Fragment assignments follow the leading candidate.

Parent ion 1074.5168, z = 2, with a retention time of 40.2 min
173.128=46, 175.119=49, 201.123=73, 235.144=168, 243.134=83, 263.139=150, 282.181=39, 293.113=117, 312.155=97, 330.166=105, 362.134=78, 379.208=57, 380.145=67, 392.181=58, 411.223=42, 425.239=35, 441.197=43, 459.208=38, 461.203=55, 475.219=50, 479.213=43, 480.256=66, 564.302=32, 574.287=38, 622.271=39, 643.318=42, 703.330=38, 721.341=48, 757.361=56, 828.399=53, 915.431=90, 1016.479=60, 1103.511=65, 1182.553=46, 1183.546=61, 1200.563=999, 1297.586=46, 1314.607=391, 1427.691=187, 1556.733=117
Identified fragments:
int SL-CO 173.128
y1 175.119
int SL 201.123
a2 235.144
int LE 243.134
b2 263.139
int YE 293.113
int ESL-H2O 312.155
int ESL 330.166
int YES-H2O 362.134
y3 379.208
int YES 380.145
b3 392.181
int ESLE 459.208
b4-H2O 461.203
b4 479.213
y4 480.256
b5-H2O 574.287
y5 643.318
b6-H2O 703.330
b6 721.341
y6 757.361
y7 828.399
y8 915.431
y9 1016.479
y10 1103.511
y11-H2O 1182.553
y11-NH3 1183.546
y11 1200.563
y12-NH3 1297.586
y12 1314.607
y13 1427.691
y14 1556.733
Leading candidate: VYESLELNPSTSANYTGFR
Est. probability: 99%
Could also be: none close
Elemental formula: C95H142N24O33
Precursor error: +0.9 ppm
Intensity explained: 93%
Bonds covered: 16 of 18
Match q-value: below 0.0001
Protein's organism: Aliivibrio salmonicida
Observed mass: 2147.019 Da

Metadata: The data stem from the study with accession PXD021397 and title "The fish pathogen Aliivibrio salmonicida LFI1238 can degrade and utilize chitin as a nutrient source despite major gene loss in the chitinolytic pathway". Sample from Aliivibrio salmonicida LFI1238. The study tests whether the fish pathogen Aliivibrio salmonicida LFI1238 can degrade and use chitin despite gene decay in its chitinolytic pathway. Proteomics was done on cultures grown on beta-chitin as the sole carbon source, split into supernatant, cell pellet and substrate-bound fractions, to detect the chitinase and lytic polysaccharide monooxygenases. Sample conditions: strain: LFI1238; medium: minimal medium with 1% beta-chitin as sole carbon source; time: mid-exponential phase. Proteins were subjected to digestion with trypsin. The fragmentation method was HCD, and the measurements were made on Q Exactive.